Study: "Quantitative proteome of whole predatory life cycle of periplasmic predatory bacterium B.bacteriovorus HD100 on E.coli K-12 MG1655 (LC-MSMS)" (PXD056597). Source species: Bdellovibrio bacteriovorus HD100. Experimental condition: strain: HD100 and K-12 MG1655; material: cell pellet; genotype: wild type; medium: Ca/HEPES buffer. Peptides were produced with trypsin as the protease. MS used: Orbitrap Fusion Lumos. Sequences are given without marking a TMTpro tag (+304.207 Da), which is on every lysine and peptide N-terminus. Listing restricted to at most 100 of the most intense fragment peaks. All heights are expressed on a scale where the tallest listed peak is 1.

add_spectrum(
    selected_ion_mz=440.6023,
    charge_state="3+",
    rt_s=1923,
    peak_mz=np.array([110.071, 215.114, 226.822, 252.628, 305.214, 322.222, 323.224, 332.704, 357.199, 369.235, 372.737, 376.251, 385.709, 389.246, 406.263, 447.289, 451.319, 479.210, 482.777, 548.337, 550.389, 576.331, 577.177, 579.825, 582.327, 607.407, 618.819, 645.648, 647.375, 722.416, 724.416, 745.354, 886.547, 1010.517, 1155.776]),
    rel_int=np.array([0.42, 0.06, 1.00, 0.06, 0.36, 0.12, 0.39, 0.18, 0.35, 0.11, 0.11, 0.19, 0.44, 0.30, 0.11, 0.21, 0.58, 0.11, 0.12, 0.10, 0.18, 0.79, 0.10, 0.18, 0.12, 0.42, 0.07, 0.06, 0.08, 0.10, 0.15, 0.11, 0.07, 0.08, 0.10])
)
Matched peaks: 451.319 y1 +K; 550.389 y2 +V; 607.407 y3 +G; 372.737 y4++ +H; 376.251 b1 +A; 447.289 b2 +A; 576.331 b3 +E; 357.199 b4++ +H; 385.709 b5++ +G; 548.337 a3; 110.071 imm(H); 305.214 whole tag
Proposed peptide: AAEHGVK
Confidence in the match: near certain, 99%
Modifications: only the fixed ones
Elemental formula: C46[13C]14H100N12[15N]4O16
Precursor error: -0.3 ppm
Intensity explained: 52%
Cleavages seen: 6 of 6
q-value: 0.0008
Species: Bdellovibrio bacteriovorus
Precursor neutral mass: 1318.785 Da
Stretches of unproven order: none